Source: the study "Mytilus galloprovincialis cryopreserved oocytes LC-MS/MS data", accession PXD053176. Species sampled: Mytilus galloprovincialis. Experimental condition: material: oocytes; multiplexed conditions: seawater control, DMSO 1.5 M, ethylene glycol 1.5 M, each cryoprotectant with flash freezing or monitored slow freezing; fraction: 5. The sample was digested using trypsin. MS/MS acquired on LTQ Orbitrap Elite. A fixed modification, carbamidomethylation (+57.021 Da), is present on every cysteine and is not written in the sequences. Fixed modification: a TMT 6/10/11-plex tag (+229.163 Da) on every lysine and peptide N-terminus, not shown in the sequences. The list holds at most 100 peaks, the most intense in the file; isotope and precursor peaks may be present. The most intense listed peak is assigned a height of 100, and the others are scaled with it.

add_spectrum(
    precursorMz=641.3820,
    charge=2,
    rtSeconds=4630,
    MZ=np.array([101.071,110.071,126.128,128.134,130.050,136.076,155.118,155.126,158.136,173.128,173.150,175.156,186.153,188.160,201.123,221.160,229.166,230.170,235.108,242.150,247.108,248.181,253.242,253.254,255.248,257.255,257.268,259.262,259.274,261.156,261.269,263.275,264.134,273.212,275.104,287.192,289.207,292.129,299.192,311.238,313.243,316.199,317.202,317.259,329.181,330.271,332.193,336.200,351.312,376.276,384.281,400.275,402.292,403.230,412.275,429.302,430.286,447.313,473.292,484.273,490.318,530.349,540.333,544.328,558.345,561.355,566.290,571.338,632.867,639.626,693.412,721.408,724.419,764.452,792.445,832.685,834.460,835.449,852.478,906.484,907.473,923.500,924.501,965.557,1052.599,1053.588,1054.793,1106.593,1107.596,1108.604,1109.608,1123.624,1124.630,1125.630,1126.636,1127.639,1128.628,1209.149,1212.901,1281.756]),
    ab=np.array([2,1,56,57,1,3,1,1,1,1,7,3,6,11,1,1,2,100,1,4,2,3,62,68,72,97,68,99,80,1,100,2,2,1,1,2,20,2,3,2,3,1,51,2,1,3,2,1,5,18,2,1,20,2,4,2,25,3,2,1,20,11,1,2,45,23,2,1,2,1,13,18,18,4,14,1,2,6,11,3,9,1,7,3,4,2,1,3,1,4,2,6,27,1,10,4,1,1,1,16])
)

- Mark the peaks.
  * 376.276 = y1
* 490.318 = y2
* 561.355 = y3
* 724.419 = y4
* 852.478 = y5
* 965.557 = y6
* 317.202 = b1
* 430.286 = b2
* 558.345 = b3
* 721.408 = b4
* 792.445 = b5
* 906.484 = b6
* 473.292 = y2-NH3
* 544.328 = y3-NH3
* 835.449 = y5-NH3
* 412.275 = b2-H2O
* 540.333 = b3-H2O
* 289.207 = a1
* 402.292 = a2
* 530.349 = a3
* 693.412 = a4
* 764.452 = a5
* 632.867 = precursor-NH3(2+)
* 1281.756 = precursor
* 101.071 = imm Q
* 136.076 = imm Y
* 230.170 = whole tag
* 126.128 = reporter ion
* 128.134 = reporter ion

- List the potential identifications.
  {"SIQYANK": "almost certain"}